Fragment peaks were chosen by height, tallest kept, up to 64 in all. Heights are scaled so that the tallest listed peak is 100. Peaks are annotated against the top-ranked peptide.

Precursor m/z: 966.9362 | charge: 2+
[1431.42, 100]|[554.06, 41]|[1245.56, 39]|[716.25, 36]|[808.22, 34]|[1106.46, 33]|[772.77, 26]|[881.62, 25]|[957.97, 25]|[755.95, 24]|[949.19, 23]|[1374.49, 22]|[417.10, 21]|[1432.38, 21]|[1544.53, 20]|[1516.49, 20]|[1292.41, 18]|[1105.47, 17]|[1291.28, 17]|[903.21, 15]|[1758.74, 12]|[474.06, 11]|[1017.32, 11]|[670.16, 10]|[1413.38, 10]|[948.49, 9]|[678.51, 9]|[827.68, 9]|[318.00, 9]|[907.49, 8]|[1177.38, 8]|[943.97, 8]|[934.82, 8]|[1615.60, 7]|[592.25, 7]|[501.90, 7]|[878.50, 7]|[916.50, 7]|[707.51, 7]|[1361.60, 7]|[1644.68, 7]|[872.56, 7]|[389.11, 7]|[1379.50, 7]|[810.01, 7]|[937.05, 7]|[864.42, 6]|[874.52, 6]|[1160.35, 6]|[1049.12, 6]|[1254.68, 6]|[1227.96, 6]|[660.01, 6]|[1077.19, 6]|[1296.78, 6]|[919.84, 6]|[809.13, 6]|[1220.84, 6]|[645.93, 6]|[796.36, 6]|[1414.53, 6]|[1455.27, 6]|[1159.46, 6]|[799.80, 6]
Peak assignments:
- 417.10: y(4)
- 554.06: y(5)
- 755.95: y(7)
- 903.21: y(8)
- 1017.32: y(9)
- 1245.56: y(10)
- 1374.49: y(11)
- 1431.42: y(12)
- 716.25: y(12)²⁺
- 1544.53: y(13)
- 772.77: y(13)²⁺
- 1615.60: y(14)
- 808.22: y(14)²⁺
- 881.62: y(15)²⁺
- 318.00: b(3)
- 389.11: b(4)
- 916.50: b(8)
- 1177.38: b(10)
- 1379.50: b(12)
- 1516.49: b(13)
- 1644.68: b(15)
- 1758.74: b(16)
- 1413.38: y(12)-H2O
- 670.16: b(7)-H2O
- 1159.46: b(10)-H2O
- 1160.35: b(10)-NH3
- 1361.60: b(12)-H2O
- 474.06: a(5)
- 957.97: precursor-H2O²⁺
- 1432.38: y(12) iso1
Plausible peptides:
1. GLFAIGEC[Nethylmaleimide]NFSDHGANR, 99%
Mods: N-ethylmaleimide on C8
Elemental formula: C83H121N25O27S
Calculated mass: 1931.8584 Da
Share of listed intensity explained: 66%
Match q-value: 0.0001

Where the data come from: enzyme=trypsin. Which instrument and fragmentation? Orbitrap Fusion Lumos and CID. Fragment m/z values are accurate only to about 0.5.